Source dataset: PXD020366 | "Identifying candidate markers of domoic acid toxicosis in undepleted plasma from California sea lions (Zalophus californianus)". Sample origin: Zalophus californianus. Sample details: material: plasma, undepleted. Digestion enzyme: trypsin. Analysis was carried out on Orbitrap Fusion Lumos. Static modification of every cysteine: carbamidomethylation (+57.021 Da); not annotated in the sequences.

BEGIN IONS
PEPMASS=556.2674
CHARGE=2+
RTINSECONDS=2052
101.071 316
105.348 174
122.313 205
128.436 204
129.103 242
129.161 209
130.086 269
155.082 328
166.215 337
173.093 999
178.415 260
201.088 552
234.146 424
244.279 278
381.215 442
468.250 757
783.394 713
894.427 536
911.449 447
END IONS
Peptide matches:
- AEQSDLSFSK - secure
Explained intensity: 74%; Backbone bonds with an ion: 5 of 9; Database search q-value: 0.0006; From protein: Beta-2-microglobulin (B2M, A0A6J2BCI3); Residues: 68-77; Organism: Zalophus californianus; Measured neutral mass: 1110.520 Da; Order not fixed by the main ion series: A1-E2, S4-L6, S9-K10
Fragment annotation:
m/z 101.07: imm. Q
m/z 129.10: y1-H2O
m/z 130.09: y1-NH3
m/z 173.09: a2
m/z 201.09: b2
m/z 234.15: y2
m/z 381.22: y3
m/z 468.25: y4
m/z 783.39: y7
m/z 894.43: y8-NH3
m/z 911.45: y8